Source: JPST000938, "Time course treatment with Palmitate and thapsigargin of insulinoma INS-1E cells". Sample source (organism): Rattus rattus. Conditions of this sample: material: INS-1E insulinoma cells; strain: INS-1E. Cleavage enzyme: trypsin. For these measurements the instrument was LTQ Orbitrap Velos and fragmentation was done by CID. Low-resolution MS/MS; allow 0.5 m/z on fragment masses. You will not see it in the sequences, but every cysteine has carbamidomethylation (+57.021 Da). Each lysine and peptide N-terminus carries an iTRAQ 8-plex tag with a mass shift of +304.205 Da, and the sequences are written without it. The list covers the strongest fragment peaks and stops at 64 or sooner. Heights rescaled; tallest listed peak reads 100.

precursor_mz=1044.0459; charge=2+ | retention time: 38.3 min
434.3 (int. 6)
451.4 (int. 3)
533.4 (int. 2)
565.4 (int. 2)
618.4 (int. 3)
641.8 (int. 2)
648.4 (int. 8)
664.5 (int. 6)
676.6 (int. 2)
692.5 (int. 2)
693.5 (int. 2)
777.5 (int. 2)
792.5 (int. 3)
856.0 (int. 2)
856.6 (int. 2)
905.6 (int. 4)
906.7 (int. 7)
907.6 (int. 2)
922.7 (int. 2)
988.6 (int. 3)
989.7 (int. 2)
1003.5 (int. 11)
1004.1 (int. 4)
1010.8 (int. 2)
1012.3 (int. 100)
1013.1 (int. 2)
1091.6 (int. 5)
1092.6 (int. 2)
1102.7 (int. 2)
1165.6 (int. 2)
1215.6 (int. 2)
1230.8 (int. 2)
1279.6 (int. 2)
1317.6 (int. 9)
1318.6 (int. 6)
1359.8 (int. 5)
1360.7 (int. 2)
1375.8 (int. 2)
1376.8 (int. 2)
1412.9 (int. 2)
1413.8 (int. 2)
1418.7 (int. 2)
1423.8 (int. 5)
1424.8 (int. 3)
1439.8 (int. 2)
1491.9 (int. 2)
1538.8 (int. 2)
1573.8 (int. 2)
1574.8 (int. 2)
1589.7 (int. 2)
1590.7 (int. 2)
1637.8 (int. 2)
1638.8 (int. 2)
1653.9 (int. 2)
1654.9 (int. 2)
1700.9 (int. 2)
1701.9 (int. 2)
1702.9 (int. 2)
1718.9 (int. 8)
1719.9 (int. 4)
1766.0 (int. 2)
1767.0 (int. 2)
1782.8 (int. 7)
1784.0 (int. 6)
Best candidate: EVDEQM(diox)LNVQNK, about even
Interpreted peaks: 451.4 [y1 +K], 565.4 [y2 +N], 693.5 [y3 +Q], 792.5 [y4 +V], 906.7 [y5 +N], 533.4 [b2 +EV], 648.4 [b3 +D], 777.5 [b4 +E], 905.6 [b5 +Q], 676.6 [y3-NH3], 907.6 [y5 isotope]